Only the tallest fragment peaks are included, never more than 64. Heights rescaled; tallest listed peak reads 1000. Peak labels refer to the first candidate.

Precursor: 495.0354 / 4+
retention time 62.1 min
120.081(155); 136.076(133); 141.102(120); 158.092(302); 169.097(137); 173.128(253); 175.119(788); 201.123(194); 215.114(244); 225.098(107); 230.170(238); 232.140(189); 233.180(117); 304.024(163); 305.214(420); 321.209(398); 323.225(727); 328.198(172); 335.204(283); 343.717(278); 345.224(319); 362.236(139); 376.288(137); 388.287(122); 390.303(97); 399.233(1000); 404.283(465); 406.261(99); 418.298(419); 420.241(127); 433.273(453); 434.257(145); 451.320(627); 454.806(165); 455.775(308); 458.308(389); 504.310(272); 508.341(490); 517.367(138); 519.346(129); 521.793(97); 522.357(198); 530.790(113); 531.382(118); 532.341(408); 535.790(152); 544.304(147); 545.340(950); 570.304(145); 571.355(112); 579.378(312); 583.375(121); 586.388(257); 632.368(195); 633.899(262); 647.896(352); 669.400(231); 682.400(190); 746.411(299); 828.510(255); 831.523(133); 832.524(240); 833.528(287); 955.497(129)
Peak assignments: tag ion at 305.214, b4^2 at 335.204, b1 at 362.236, b5^2 at 399.233, b2 at 433.273, y1 at 451.320, b6^2 at 455.775, y2 at 508.341, b3 at 532.341, b7^2 at 535.790, y3 at 579.378, b4 at 669.400
Peptide: (+304.21)-GAVHQLC(+57.02)QSLAGK(+304.21)
Certainty: high
Could also be: none close
Mods: a TMTpro tag on the N-terminus, carbamidomethylation on C7 and a TMTpro tag on K13
Elemental formula: C73[13C]14H147N21[15N]4O24S
Mass error: +0.1 ppm
Bonds covered: 10 of 12
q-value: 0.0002
Source protein: Dihydropteridine reductase (Qdpr, P11348)
Position in protein: 152-164

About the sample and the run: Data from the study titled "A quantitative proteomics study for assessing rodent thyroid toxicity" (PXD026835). Sample origin: Rattus norvegicus. The sample: strain: Wistar (RjHan:WI), male; material: liver; fraction: 2. Cleaved with trypsin. Mass spectrometer Q Exactive HF, fragmentation HCD.